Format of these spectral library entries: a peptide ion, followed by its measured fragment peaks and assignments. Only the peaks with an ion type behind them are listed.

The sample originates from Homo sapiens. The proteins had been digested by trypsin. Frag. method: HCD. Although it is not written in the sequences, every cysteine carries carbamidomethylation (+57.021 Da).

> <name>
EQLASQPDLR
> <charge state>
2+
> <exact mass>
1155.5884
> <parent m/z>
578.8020
|| Mass || Abund || ion ||
|| 157.134 || 30 || internal LA-28 ||
|| 175.119 || 138 || y1 ||
|| 185.129 || 31 || internal LA ||
|| 216.097 || 39 || internal SQ ||
|| 240.098 || 683 || b2-18 ||
|| 241.082 || 112 || b2-17 ||
|| 258.109 || 486 || b2 ||
|| 288.203 || 889 || y2 ||
|| 353.182 || 805 || b3-18 ||
|| 371.191 || 64 || b3 ||
|| 424.218 || 147 || b4-18 ||
|| 500.282 || 796 || y4 ||
|| 511.252 || 52 || b5-18 ||
|| 628.341 || 197 || y5 ||
|| 715.372 || 1000 || y6 ||
|| 786.411 || 946 || y7 ||
|| 899.494 || 751 || y8 ||
|| 964.482 || 34 || b9-18 ||
Probability: 0.99

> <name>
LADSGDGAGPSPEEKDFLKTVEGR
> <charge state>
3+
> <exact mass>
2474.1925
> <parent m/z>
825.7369
|| Mass || Abund || ion ||
|| 157.134 || 229 || a2 ||
|| 185.128 || 212 || b2 ||
|| 203.066 || 68 || internal DS ||
|| 232.140 || 230 || y2 ||
|| 260.087 || 45 || internal DSG ||
|| 300.155 || 162 || b3 ||
|| 361.182 || 57 || y3 ||
|| 375.114 || 70 || internal DSGD ||
|| 387.186 || 65 || b4 ||
|| 460.249 || 68 || y4 ||
|| 475.276 || 69 || y8^2 ||
|| 541.223 || 53 || b6-18 ||
|| 559.237 || 58 || b6 ||
|| 561.300 || 221 || y5 ||
|| 596.835 || 59 || y10^2 ||
|| 616.256 || 45 || b7 ||
|| 661.357 || 73 || y11^2 ||
|| 669.285 || 48 || b8-18 ||
|| 687.295 || 89 || b8 ||
|| 689.394 || 175 || y6 ||
|| 726.023 || 77 || y21^3 ||
|| 726.359 || 136 || y21^3 iso1 ||
|| 744.312 || 46 || b9 ||
|| 764.361 || 153 || y22^3 ||
|| 774.406 || 420 || y13^2 ||
|| 788.047 || 81 || y23^3 ||
|| 802.475 || 87 || y7 ||
|| 819.736 || 128 || precursor-18^3 ||
|| 866.448 || 430 || y15^2 ||
|| 885.950 || 58 || y16-18^2 ||
|| 894.960 || 1000 || y16^2 ||
|| 930.477 || 214 || y17^2 ||
|| 949.556 || 115 || y8 ||
|| 958.988 || 556 || y18^2 ||
|| 1016.503 || 206 || y19^2 ||
|| 1045.015 || 253 || y20^2 ||
|| 1064.574 || 121 || y9 ||
|| 1088.531 || 197 || y21^2 ||
|| 1137.041 || 54 || y22-18^2 ||
|| 1146.043 || 340 || y22^2 ||
|| 1181.568 || 114 || y23^2 ||
|| 1192.669 || 58 || y10 ||
|| 1321.714 || 40 || y11 ||
|| 1547.812 || 68 || y13 ||
Probability: 0.99

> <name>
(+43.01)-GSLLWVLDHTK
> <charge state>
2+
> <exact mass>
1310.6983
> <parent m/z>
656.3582
|| Mass || Abund || ion ||
|| 129.103 || 71 || y1-18 ||
|| 147.113 || 108 || y1 ||
|| 159.092 || 100 || W immonium ||
|| 173.129 || 341 || internal SL-28 ||
|| 183.113 || 35 || internal SL-18 ||
|| 188.067 || 149 || b2 ||
|| 199.181 || 45 || internal LL-28 ||
|| 201.124 || 216 || internal SL ||
|| 227.175 || 38 || internal LL ||
|| 248.160 || 32 || y2 ||
|| 273.156 || 224 || a3 ||
|| 283.140 || 329 || b3-18 ||
|| 300.171 || 31 || internal LW ||
|| 301.151 || 1000 || b3 ||
|| 385.219 || 85 || y3 ||
|| 414.235 || 437 || b4 ||
|| 449.744 || 36 || y7^2 ||
|| 500.245 || 161 || y4 ||
|| 506.287 || 34 || y8^2 ||
|| 600.315 || 140 || b5 ||
|| 613.331 || 227 || y5 ||
|| 647.847 || 32 || precursor-17^2 ||
|| 712.400 || 368 || y6 ||
|| 880.465 || 79 || y7-18 ||
|| 898.478 || 786 || y7 ||
|| 1011.563 || 315 || y8 ||
Probability: 0.99